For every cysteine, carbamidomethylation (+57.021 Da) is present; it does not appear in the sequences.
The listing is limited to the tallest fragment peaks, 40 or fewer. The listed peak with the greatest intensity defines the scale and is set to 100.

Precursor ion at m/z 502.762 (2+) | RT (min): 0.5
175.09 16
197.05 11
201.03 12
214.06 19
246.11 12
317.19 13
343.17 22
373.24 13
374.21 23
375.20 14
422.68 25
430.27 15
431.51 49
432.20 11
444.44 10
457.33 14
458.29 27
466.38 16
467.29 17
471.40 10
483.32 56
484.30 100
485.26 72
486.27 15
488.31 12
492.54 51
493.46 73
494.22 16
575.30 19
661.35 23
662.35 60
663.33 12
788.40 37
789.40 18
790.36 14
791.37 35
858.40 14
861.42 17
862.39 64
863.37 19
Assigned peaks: b3 = 214.06 | y2 = 246.11 | b4 = 343.17 | y3 = 375.20 | b5 = 430.27 | y8^2 = 431.51 | y9^2 = 467.29 | y4 = 488.31 | precursor-H2O^2 = 493.46 | y5 = 575.30 | y6 = 662.35 | y6 iso1 = 663.33 | y7 = 791.37 | b9 = 858.40 | y8 = 862.39 | y8 iso1 = 863.37
Potential peptides: {"AAAESSIQ[Deamidated]VK": "95%"}
Molecular formula: C42H73N11O17 | Monoisotopic mass: 1003.5186 Da | Share of listed intensity explained: 42% | Bonds covered: 9 of 9 | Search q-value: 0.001 | Neutral mass: 1003.509 Da | Residues the ladder does not order: none

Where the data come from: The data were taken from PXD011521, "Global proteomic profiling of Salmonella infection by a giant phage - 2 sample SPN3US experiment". The peptides result from digestion with trypsin. Acquisition instrument: LTQ Orbitrap Velos. MS2 resolution: low (0.5 m/z tolerance).